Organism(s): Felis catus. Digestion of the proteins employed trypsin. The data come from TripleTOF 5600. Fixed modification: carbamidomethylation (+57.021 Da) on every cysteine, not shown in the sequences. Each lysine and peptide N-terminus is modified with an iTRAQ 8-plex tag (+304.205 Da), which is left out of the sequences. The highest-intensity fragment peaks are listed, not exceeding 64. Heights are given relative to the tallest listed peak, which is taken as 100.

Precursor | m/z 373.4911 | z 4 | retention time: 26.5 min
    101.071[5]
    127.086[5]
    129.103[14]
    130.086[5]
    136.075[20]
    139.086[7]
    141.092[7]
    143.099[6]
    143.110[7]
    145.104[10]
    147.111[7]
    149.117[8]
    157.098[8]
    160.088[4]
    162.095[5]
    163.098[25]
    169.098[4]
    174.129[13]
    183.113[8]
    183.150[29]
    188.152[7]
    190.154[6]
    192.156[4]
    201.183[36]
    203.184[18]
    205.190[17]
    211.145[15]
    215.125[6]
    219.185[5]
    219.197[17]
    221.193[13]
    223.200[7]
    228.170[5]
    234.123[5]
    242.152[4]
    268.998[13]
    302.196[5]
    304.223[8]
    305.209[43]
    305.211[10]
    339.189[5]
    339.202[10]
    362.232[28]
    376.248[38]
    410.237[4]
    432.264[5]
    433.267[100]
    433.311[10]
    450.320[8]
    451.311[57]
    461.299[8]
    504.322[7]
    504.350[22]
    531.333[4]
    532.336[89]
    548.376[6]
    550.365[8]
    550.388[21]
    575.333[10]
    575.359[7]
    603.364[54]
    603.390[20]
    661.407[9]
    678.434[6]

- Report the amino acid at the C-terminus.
  K (lysine).

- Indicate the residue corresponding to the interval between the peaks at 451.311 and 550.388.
  Spacing 99.077 -> valine (V), residue mass 99.068.

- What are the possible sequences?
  {"AGVAPLQVK": "99%"}

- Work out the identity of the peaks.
  101.07: imm. Q
305.21: intact tag
339.20: int. PLQ
376.25: b1
410.24: int. APLQ
433.27: b2
451.31: y1
504.35: a3
532.34: b3
550.39: y2
603.36: b4
661.41: y3-NH3
678.43: y3